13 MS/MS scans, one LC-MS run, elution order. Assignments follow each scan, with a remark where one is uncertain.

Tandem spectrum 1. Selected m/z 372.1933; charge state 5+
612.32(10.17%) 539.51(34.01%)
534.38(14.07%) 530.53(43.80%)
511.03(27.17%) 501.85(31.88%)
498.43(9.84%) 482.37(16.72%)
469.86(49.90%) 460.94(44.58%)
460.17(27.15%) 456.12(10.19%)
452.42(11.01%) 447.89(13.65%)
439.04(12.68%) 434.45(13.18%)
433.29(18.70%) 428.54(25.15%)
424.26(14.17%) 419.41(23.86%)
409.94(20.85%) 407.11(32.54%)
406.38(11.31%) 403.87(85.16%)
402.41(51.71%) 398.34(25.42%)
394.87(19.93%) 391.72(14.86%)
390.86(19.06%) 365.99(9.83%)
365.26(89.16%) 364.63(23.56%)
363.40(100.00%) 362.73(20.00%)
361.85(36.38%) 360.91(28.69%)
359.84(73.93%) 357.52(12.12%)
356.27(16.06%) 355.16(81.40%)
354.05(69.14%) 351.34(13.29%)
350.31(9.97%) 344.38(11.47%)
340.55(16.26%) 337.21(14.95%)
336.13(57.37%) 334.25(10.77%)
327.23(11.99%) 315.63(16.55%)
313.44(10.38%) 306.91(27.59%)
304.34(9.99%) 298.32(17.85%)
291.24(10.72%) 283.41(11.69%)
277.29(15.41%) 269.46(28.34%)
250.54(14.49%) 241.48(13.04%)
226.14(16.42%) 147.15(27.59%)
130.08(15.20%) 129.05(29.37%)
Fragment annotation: 147.15 (y1 +K); 398.34 (y3 +H[Carbamidomethyl]G); 612.32 (y5 +VD); 403.87 (y7++ +GH); 511.03 (y9++ +TI); 539.51 (y10++ +G); 482.37 (b4); 277.29 (b5++ +A); 390.86 (b7++ +NI); 419.41 (b8++ +G); 469.86 (b9++ +T)
Best hit: SKEHANIGTIGHVDH[Carbamidomethyl]GK (prob. 55%); alternatively SKEHANIGTIGH[Carbamidomethyl]VDHGK (prob. 15%); alternatively anything else (prob. 30%)
Localization is not certain.
Precursor neutral mass: 1855.930 Da

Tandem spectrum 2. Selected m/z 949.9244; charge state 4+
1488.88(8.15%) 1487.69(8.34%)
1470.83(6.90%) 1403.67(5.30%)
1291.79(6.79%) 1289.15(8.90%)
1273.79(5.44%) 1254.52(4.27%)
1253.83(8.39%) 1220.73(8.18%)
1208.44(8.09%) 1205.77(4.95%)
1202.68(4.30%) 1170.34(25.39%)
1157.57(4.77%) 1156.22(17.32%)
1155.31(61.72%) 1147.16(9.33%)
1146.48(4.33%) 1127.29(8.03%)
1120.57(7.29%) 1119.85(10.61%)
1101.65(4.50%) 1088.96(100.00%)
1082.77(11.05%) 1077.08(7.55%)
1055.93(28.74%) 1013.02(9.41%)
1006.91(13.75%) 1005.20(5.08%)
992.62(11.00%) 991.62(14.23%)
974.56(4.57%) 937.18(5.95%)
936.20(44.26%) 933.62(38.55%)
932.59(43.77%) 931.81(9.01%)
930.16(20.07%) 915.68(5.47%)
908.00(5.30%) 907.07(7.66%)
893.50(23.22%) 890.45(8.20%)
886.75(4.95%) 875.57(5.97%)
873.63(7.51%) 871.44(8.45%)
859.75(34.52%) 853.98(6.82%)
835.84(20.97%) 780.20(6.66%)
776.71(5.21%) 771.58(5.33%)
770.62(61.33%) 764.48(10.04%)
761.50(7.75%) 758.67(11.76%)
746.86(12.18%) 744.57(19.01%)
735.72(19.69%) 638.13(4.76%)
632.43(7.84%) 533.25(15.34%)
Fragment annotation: 533.25 (y4); 632.43 (y5 +V); 761.50 (y6 +E); 890.45 (y7 +E); 991.62 (y8 +T); 1220.73 (y10 +TQ); 1291.79 (y11 +A); 1487.69 (y13 +PV); 780.20 (y14++ +A); 871.44 (b16++); 907.07 (b17++ +A); 746.86 (b21+++); 1155.31 (b22++ +A); 770.62 (b22+++); 859.75 (b25+++ +PVA); 893.50 (b26+++ +T); 936.20 (b27+++ +Q); 1088.96 (b31+++); 1127.29 (b32+++ +D); 974.56 (y8-NH3); 1101.65 (y9-H2O); 1202.68 (y10-H2O); 1273.79 (y11-H2O); 1470.83 (y13-NH3); 744.57 (y13++ or y6-NH3); 1055.93 (b20++ or b30+++); 1119.85 (b21++ or y9); 1488.88 (y13 iso1)
Best hit: GHDDDSSSKEEPAKEEAPAEQAPVATQTEEVDENR picked at isotope +1 (prob. 85%); alternatively anything else (prob. 15%)
PTMs: none | Elemental formula: C153H239N45O68 | Theoretical neutral mass: 3794.6627 Da | Precursor neutral mass: 3795.668 Da (M+1 peak)

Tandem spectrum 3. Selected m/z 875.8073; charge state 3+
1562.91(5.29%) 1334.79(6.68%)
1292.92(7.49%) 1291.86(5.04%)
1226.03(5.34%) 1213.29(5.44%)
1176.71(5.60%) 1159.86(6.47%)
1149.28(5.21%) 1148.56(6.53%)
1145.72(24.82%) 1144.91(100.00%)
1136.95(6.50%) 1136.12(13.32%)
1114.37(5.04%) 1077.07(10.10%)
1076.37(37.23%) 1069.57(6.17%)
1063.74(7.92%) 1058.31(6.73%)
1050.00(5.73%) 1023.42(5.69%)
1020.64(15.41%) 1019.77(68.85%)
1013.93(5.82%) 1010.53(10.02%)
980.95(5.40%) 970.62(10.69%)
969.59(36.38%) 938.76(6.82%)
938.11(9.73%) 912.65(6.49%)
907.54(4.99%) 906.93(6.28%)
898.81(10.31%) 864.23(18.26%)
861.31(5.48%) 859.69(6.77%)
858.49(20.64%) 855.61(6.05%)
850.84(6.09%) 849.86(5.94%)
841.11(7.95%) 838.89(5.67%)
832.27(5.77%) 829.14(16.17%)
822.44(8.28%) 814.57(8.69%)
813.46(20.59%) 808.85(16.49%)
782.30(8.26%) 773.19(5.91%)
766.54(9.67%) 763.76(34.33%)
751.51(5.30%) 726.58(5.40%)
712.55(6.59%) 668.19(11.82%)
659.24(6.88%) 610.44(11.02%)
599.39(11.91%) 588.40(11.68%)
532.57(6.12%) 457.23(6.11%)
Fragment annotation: 599.39 (y6); 712.55 (y7 +L); 813.46 (y8 +T); 912.65 (y9 +V); 969.59 (y10 +G); 610.44 (y12++ +NK[Label:13C(6)15N(2)]); 1334.79 (y13 +D); 668.19 (y13++); 1562.91 (y15 +ID); 782.30 (y15++); 938.11 (y18++ +AQI); 1019.77 (y19++ +Y); 1076.37 (y20++ +I); 1144.91 (y21++ +H); 763.76 (y21+++); 808.85 (y22+++ +K[Label:13C(6)15N(2)]); 588.40 (b5); 751.51 (b6 +Y); 822.44 (b7 +A); 1063.74 (b9 +QI); 1176.71 (b10 +I); 1291.86 (b11 +D); 829.14 (b14++ +DNK[Label:13C(6)15N(2)]); 906.93 (b16++ +GV); 1149.28 (b21++); 766.54 (b21+++); 1010.53 (y19-H2O++); 457.23 (b4-H2O); 814.57 (y8 iso1); 970.62 (y10 iso1)
Best hit: SNK[Label:13C(6)15N(2)]HIYAQIIDDNK[Label:13C(6)15N(2)]GVTLAQASSK[Label:13C(6)15N(2)] (prob. 99%)
PTMs: a heavy SILAC label on K3, a heavy SILAC label on K14 and a heavy SILAC label on K24 | Elemental formula: C94[13C]18H185N27[15N]6O38 | Theoretical neutral mass: 2624.3984 Da | Precursor neutral mass: 2624.400 Da

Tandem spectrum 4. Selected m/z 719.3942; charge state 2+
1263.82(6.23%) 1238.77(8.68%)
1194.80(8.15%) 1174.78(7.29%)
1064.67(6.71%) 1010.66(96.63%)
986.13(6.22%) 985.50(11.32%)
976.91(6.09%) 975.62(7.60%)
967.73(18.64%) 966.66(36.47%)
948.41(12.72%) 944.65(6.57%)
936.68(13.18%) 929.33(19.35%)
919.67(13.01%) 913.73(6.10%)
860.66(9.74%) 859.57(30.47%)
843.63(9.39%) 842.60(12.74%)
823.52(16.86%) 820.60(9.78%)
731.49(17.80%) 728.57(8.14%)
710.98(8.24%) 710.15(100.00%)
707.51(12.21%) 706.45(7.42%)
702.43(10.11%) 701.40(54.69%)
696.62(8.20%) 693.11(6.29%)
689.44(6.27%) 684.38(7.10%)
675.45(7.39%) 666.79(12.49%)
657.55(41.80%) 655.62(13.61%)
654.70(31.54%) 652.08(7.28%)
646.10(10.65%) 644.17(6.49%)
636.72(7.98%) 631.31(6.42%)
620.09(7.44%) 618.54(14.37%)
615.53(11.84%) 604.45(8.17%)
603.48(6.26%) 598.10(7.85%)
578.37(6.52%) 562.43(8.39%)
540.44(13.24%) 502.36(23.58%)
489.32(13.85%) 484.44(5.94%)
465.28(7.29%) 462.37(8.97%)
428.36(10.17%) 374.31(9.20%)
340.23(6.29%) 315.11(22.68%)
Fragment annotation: 374.31 (y3 +AQR); 502.36 (y4 +Q); 615.53 (y5 +I); 728.57 (y6 +L); 842.60 (y7 +N); 913.73 (y8 +A); 1010.66 (y9 +P); 562.43 (y10++ +L); 1238.77 (y11 +D); 620.09 (y11++); 315.11 (b3 +[Carbamidomethyl]-AAD); 428.36 (b4 +L); 823.52 (b8); 936.68 (b9 +I); 1064.67 (b10 +Q); 1263.82 (b12 +AQ); 484.44 (y4-H2O); 578.37 (b6-H2O); 919.67 (b9-NH3)
Best hit: [Carbamidomethyl]-AADLPANLIQAQR (prob. 85%); alternatively anything else (prob. 15%)
PTMs: carbamidomethylation on the N-terminus | Elemental formula: C61H104N20O20 | Theoretical neutral mass: 1436.7736 Da | Precursor neutral mass: 1436.774 Da

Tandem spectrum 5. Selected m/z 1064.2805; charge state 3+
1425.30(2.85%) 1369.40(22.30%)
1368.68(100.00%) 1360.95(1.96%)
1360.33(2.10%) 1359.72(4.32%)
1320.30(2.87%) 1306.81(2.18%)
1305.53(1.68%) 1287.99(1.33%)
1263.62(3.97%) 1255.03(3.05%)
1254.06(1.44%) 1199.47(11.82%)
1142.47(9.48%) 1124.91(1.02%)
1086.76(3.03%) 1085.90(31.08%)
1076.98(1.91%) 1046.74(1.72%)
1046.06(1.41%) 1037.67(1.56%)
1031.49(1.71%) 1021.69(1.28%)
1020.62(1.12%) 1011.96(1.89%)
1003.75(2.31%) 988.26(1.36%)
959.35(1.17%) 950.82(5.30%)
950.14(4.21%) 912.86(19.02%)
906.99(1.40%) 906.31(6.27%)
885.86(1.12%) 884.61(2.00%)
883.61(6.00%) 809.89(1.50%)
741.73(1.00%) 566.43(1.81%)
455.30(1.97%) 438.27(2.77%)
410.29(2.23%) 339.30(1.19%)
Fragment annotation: 883.61 (y9); 1085.90 (y21++); 1142.47 (y22++ +I); 1263.62 (y24++ +QN); 1320.30 (y25++ +L); 1368.68 (y26++ +P); 1425.30 (y27++ +L); 1359.72 (y26-H2O++); 438.27 (b5-NH3); 1003.75 (b10-NH3); 912.86 (b18++ or y26+++); 1199.47 (y23++ or b12-NH3); 884.61 (y9 iso1)
Best hit: VGNALPLQNIPVGTVVHN[Deamidated]IELKPGKGGQIAR (prob. 80%); alternatively anything else (prob. 20%)
Precursor neutral mass: 3189.820 Da

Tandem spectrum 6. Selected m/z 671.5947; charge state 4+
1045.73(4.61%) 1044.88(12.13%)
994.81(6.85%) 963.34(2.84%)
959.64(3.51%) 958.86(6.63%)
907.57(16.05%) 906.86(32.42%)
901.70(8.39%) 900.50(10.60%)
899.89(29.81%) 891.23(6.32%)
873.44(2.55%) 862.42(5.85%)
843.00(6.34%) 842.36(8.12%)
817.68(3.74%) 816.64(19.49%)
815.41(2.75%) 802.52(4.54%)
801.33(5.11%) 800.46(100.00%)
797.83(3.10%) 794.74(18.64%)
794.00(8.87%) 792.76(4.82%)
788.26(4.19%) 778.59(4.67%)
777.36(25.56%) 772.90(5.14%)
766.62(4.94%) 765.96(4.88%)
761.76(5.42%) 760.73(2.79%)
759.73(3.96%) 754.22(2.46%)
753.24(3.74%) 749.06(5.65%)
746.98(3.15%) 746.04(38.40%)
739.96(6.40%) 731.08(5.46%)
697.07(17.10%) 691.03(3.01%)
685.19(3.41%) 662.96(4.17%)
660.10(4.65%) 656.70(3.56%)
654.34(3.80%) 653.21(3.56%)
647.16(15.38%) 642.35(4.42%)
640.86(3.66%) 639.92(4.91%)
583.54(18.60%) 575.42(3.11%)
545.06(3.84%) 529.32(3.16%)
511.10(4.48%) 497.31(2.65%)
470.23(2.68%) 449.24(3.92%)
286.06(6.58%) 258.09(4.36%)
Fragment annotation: 529.32 (y4); 583.54 (y9++); 765.96 (y12++ +HID); 816.64 (y13++ +T); 1044.88 (y18++); 746.04 (y19+++ +F); 800.46 (y20+++ +Y); 286.06 (b2 +[Delta:H(2)C(2)]-VC[Carbamidomethyl]); 449.24 (b3 +Y); 258.09 (a2)
Best hit: [Delta:H(2)C(2)]-VC[Carbamidomethyl]YFTANGITHIDYKDTELLKR (prob. 85%); alternatively anything else (prob. 15%)
PTMs: an acetaldehyde adduct on the N-terminus and carbamidomethylation on C2 | Theoretical neutral mass: 2682.3476 Da | Precursor neutral mass: 2682.350 Da

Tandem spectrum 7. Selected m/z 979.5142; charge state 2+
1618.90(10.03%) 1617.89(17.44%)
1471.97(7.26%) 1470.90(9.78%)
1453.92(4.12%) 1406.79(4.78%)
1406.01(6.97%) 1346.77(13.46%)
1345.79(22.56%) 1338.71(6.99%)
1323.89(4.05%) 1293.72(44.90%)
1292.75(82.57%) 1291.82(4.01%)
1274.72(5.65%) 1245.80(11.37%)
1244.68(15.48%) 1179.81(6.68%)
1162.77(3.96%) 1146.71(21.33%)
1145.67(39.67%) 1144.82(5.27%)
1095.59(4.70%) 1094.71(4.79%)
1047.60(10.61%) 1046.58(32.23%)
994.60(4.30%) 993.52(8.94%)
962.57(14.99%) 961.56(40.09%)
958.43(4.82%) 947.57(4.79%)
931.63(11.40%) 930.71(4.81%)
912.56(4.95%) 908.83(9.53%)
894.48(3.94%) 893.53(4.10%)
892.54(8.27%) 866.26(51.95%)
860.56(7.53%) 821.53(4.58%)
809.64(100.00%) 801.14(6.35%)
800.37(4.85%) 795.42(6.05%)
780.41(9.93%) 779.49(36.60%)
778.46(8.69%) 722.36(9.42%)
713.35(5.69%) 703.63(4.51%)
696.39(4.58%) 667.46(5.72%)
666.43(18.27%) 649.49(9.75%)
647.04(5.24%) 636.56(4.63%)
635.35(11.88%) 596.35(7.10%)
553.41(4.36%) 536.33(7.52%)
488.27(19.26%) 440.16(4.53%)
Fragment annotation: 488.27 (y4); 635.35 (y5 +F); 722.36 (y6 +S); 779.49 (y7 +G); 892.54 (y8 +I); 993.52 (y9 +T); 1094.71 (y10 +T); 1292.75 (y12 +PT); 647.04 (y12++); 703.63 (y13++ +L); 1617.89 (y15 +PD); 809.64 (y15++); 866.26 (y16++ +L); 553.41 (b5); 666.43 (b6 +L); 1179.81 (b11); 1323.89 (b13 +GS); 1470.90 (b14 +F); 1274.72 (y12-H2O); 536.33 (b5-NH3); 649.49 (b6-NH3); 947.57 (b9-H2O); 1162.77 (b11-NH3); 1453.92 (b14-NH3); 667.46 (b6 iso1); 780.41 (y7 iso1); 893.53 (y8 iso1); 994.60 (y9 iso1); 1293.72 (y12 iso1); 1471.97 (b14 iso1); 1618.90 (y15 iso1)
Best hit: LNLPDLPTTTIGSFPQ[Deamidated]SR (prob. 95%)
PTMs: deamidation on Q16 | Elemental formula: C87H140N22O29 | Theoretical neutral mass: 1957.0157 Da | Precursor neutral mass: 1957.014 Da

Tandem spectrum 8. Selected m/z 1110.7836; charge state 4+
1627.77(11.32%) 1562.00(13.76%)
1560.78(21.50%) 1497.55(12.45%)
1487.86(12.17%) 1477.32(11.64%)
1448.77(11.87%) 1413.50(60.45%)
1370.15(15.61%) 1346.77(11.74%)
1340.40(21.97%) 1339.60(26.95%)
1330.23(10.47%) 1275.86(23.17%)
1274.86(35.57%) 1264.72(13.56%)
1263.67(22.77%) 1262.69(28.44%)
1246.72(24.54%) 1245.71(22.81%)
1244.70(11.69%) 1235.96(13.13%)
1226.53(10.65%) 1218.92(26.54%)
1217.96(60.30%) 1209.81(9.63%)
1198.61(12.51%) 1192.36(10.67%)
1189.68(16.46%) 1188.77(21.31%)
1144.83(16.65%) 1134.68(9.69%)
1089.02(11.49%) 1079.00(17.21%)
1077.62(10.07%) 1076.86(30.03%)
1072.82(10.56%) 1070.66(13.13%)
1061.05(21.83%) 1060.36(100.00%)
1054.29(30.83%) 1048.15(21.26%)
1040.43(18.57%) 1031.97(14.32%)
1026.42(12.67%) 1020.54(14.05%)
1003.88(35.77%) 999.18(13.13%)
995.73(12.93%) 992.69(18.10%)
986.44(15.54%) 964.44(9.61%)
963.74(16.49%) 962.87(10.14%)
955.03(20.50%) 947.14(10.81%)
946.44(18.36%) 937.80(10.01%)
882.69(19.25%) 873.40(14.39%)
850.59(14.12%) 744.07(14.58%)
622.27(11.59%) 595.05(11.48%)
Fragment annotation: 1188.77 (y10); 595.05 (y10++); 1245.71 (y11 +G); 1346.77 (y12 +T); 1560.78 (y14 +LT); 963.74 (y17++ +VHE); 1076.86 (y19++ +PE); 1217.96 (y22++ +PAN); 1274.86 (y23++ +N); 1339.60 (y24++ +E); 986.44 (b8); 1262.69 (b10 +FE); 946.44 (b15++); 1003.88 (b16++ +N); 1144.83 (b19++ +PAN); 1244.70 (b10-H2O); 1487.86 (b12 or b25-H2O++); 1189.68 (y10 iso1); 1263.67 (b10 iso1)
Best hit: ELKEEHGYFEPQQFENPANPEVHELTTGPELLQQFEGK picked at isotope +1 (prob. 30%); alternatively ELKEEHGYFEPQQFENPANPEVHELTTGPELLQQ[Deamidated]FEGK (prob. 15%); alternatively ELKEEHGYFEPQQFENPANPEVHELTTGPELLQ[Deamidated]QFEGK (prob. 15%); alternatively ELKEEHGYFEPQQFEN[Deamidated]PANPEVHELTTGPELLQQFEGK (prob. 10%); alternatively anything else (prob. 30%)
Precursor neutral mass: 4439.105 Da (M+1 peak)

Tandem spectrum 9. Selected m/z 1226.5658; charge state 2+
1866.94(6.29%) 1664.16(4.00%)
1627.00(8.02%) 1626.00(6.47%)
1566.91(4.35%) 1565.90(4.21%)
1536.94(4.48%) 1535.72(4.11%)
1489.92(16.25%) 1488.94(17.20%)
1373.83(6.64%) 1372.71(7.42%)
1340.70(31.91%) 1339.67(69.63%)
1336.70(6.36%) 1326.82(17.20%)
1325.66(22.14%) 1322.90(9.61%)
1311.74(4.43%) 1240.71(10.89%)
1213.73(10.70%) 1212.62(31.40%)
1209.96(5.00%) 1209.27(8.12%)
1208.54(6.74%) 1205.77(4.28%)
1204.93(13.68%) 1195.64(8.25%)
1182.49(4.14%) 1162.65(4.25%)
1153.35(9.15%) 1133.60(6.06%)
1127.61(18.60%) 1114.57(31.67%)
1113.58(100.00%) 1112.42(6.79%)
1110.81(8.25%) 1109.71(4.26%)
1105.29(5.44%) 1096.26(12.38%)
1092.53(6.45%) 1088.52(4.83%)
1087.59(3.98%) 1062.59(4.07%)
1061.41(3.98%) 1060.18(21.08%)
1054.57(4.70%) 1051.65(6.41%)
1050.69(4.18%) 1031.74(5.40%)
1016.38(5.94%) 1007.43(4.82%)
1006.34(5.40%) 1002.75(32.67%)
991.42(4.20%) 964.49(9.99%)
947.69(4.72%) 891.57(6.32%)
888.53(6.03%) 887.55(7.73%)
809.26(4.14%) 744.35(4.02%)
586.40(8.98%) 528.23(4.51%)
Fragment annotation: 586.40 (y5); 887.55 (y7 +WD); 1113.58 (y9 +PE); 1212.62 (y10 +V); 1325.66 (y11 +I); 1488.94 (y12 +Y); 1626.00 (y13 +H); 1002.75 (y16++ +TNY); 1060.18 (y17++ +N[Deamidated]); 1133.60 (y18++ +F); 964.49 (b7); 1127.61 (b8 +Y); 1240.71 (b9 +I); 1339.67 (b10 +V); 1565.90 (b12 +PE); 1866.94 (b14 +WD); 1195.64 (y10-NH3); 809.26 (b6-H2O); 1096.26 (b17-H2O++); 1311.74 (a10); 1114.57 (y9 iso1); 1213.73 (y10 iso1); 1326.82 (y11 iso1); 1340.70 (b10 iso1); 1489.92 (y12 iso1); 1566.91 (b12 iso1); 1627.00 (y13 iso1)
Best hit: WFN[Deamidated]TNYHYIVPEWDNVEPK (prob. 50%); alternatively WFNTN[Deamidated]YHYIVPEWDNVEPK (prob. 45%)
Localization is not certain.
Precursor neutral mass: 2451.117 Da

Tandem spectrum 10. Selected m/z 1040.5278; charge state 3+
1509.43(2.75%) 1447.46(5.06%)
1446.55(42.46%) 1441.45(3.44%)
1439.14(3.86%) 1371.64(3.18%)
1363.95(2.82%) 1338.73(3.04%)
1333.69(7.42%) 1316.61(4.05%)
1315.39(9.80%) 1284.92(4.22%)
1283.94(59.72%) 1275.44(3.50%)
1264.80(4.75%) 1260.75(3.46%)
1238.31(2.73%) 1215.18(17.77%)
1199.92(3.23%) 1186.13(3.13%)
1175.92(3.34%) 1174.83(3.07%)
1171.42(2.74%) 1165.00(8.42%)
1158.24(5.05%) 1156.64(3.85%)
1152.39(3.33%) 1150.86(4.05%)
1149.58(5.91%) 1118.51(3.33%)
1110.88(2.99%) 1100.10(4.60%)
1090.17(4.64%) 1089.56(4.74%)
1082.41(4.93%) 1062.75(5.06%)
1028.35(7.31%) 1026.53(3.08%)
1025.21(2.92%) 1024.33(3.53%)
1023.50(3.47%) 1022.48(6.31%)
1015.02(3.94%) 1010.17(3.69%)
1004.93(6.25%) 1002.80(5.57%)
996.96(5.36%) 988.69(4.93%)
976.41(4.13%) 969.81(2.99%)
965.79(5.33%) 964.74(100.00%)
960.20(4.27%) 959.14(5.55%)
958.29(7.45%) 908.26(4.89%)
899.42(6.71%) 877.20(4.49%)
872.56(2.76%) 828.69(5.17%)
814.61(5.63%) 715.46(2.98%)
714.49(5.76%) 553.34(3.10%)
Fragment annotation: 714.49 (y6); 1062.75 (y9 +YAN); 1149.58 (y10 +S); 1264.80 (y11 +D); 1186.13 (y21++); 1283.94 (y23++ +PV); 1446.55 (y26++ +PEV); 964.74 (y26+++); 553.34 (b5); 814.61 (b15++); 715.46 (y6 iso1)
Best hit: INPEVPVDLVIDHSVQ[Deamidated]VDSYANPEALER (prob. 90%)
PTMs: deamidation on Q16 | Elemental formula: C137H215N35O48 | Theoretical neutral mass: 3118.5459 Da | Precursor neutral mass: 3118.562 Da

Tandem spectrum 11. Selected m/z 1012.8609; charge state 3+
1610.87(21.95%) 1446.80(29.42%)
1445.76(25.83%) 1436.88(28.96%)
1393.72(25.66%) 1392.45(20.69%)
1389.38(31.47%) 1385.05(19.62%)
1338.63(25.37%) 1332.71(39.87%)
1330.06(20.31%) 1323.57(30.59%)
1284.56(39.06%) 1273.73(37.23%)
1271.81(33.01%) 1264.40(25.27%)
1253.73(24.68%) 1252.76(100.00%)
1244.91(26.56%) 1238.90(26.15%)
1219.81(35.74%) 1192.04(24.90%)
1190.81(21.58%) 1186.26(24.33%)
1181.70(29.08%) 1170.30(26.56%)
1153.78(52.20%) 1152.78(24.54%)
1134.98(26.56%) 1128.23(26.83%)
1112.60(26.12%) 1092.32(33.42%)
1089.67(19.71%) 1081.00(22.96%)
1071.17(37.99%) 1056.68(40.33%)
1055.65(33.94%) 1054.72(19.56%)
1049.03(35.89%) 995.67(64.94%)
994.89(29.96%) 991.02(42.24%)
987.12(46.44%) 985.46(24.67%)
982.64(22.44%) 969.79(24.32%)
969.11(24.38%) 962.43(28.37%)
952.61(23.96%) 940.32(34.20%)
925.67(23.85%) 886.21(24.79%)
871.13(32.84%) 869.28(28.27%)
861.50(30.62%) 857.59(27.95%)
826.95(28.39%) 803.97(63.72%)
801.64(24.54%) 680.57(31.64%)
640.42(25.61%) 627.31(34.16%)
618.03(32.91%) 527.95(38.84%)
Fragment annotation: 940.32 (y8); 1055.65 (y9 +D); 1271.81 (y11 +TD); 857.59 (y15++); 1056.68 (y19++); 925.67 (b8); 1054.72 (b9 +E); 527.95 (b9++); 1153.78 (b10 +V); 1252.76 (b11 +V); 627.31 (b11++); 826.95 (b15++); 1049.03 (b19++); 1264.40 (b23++); 1332.71 (b24++ +H); 1389.38 (b25++ +L); 1445.76 (b26++ +L); 982.64 (b18-H2O++); 1219.81 (b22-H2O++); 1436.88 (b26-H2O++); 1253.73 (b11 iso1)
Best hit: RIQEVEGLEVVAVN[Deamidated]DLTDDDMLAHLLK (prob. 90%)
PTMs: deamidation on N14 | Elemental formula: C131H218N34O46S | Theoretical neutral mass: 3035.5485 Da | Precursor neutral mass: 3035.561 Da

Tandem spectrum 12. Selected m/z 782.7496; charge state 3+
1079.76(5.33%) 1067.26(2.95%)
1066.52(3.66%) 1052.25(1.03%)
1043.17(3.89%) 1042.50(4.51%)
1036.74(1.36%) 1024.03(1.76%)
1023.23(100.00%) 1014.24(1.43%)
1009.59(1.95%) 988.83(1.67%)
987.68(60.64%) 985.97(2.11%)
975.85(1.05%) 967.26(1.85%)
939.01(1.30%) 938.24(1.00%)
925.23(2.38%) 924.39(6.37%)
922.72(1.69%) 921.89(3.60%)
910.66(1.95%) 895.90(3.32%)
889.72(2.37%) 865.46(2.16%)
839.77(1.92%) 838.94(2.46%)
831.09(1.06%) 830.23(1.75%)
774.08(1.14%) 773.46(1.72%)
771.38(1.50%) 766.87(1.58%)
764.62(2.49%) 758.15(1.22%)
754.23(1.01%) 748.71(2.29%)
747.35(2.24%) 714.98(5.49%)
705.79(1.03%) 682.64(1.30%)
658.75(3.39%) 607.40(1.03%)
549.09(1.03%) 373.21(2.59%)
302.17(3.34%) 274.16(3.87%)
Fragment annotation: 889.72 (y16++); 1023.23 (y19++ +APV); 1079.76 (y20++ +I); 302.17 (b2 +[Carbamidomethyl]-MI); 274.16 (a2); 987.68 (y18++ or b18++)
Best hit: [Carbamidomethyl]-MIAPVLEELAADYEGKADILK (prob. 35%); alternatively anything else (prob. 65%)
Precursor neutral mass: 2345.227 Da

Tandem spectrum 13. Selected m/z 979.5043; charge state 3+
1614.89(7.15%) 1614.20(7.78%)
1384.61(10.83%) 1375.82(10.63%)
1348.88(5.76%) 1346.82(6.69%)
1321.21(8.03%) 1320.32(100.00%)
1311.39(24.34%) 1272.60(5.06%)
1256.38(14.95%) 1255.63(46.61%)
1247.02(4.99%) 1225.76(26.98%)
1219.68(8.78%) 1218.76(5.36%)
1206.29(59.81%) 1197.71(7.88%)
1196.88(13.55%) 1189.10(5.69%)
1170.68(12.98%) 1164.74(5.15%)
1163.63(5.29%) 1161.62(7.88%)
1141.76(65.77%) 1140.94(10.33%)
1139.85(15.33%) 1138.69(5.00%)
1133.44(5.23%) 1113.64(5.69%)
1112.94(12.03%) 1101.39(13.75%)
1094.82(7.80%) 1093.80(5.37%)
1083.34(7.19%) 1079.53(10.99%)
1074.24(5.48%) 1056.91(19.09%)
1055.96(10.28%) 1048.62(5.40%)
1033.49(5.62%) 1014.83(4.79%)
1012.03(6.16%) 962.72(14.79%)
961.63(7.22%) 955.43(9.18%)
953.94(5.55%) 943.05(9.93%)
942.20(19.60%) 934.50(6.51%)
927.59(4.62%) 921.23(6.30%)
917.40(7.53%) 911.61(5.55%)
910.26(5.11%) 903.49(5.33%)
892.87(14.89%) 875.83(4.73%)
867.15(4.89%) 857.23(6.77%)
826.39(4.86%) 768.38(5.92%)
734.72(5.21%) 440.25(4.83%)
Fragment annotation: 1170.68 (y10); 1384.61 (y12 +LT); 857.23 (y15++ +VND); 892.87 (y16++ +A); 942.20 (y17++ +V); 1055.96 (y19++ +EV); 1255.63 (y23++); 826.39 (b7); 955.43 (b8 +E); 1056.91 (b19++); 1112.94 (y20++ or b20-H2O++)
Best hit: [Carbamidomethyl]-IQEVEGLEVVAVNDLTDDDMLAHLLK (prob. 35%); alternatively anything else (prob. 65%)
Precursor neutral mass: 2935.491 Da

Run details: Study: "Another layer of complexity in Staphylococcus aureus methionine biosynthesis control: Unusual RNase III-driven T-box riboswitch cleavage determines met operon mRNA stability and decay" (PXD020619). Sample species: Staphylococcus aureus subsp. aureus str. Newman. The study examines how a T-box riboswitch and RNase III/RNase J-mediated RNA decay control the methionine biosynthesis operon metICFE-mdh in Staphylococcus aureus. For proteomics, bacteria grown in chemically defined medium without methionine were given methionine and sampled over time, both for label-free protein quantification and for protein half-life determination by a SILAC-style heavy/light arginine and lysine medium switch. The digestion used trypsin. The fragments were produced by CID. Expect fragment mass errors of up to 0.5 m/z.